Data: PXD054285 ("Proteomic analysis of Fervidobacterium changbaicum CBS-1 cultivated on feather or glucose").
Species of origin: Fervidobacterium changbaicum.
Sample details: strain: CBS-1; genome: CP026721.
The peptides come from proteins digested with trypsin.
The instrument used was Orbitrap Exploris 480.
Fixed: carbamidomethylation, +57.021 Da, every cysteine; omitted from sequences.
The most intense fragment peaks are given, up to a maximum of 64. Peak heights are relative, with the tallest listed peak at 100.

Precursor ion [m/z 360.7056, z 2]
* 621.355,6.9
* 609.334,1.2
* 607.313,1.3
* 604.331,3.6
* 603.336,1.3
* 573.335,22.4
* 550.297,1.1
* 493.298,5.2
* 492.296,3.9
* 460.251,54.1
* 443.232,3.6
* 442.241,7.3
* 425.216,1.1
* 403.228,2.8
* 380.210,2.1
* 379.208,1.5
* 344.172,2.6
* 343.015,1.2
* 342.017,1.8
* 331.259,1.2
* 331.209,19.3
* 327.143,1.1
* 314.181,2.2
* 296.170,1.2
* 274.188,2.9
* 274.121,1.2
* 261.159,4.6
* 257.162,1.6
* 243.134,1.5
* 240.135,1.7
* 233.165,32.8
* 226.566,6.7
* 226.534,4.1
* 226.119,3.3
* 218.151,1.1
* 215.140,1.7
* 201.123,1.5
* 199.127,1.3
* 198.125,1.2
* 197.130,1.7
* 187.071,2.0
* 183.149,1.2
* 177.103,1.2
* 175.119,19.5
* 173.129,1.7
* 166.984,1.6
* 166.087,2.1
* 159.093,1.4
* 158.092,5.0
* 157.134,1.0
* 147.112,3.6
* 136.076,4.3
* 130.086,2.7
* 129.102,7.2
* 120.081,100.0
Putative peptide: FIAQGGK
Reliability: 0.80
Other possibilities: nothing close
Precursor neutral mass: 719.397 Da
Fragment annotation:
* 621.355,6.9 = n/a
* 609.334,1.2 = n/a
* 607.313,1.3 = n/a
* 604.331,3.6 = n/a
* 603.336,1.3 = n/a
* 573.335,22.4 = y6
* 550.297,1.1 = n/a
* 493.298,5.2 = n/a
* 492.296,3.9 = n/a
* 460.251,54.1 = b4
* 443.232,3.6 = b4-NH3
* 442.241,7.3 = b4-H2O
* 425.216,1.1 = n/a
* 403.228,2.8 = n/a
* 380.210,2.1 = n/a
* 379.208,1.5 = n/a
* 344.172,2.6 = n/a
* 343.015,1.2 = n/a
* 342.017,1.8 = n/a
* 331.259,1.2 = n/a
* 331.209,19.3 = n/a
* 327.143,1.1 = n/a
* 314.181,2.2 = b3-H2O
* 296.170,1.2 = n/a
* 274.188,2.9 = n/a
* 274.121,1.2 = n/a
* 261.159,4.6 = b2
* 257.162,1.6 = n/a
* 243.134,1.5 = n/a
* 240.135,1.7 = n/a
* 233.165,32.8 = a2
* 226.566,6.7 = n/a
* 226.534,4.1 = n/a
* 226.119,3.3 = n/a
* 218.151,1.1 = n/a
* 215.140,1.7 = n/a
* 201.123,1.5 = n/a
* 199.127,1.3 = n/a
* 198.125,1.2 = n/a
* 197.130,1.7 = n/a
* 187.071,2.0 = n/a
* 183.149,1.2 = n/a
* 177.103,1.2 = n/a
* 175.119,19.5 = n/a
* 173.129,1.7 = n/a
* 166.984,1.6 = n/a
* 166.087,2.1 = n/a
* 159.093,1.4 = n/a
* 158.092,5.0 = n/a
* 157.134,1.0 = n/a
* 147.112,3.6 = y1
* 136.076,4.3 = n/a
* 130.086,2.7 = y1-NH3
* 129.102,7.2 = y1-H2O
* 120.081,100.0 = imm. F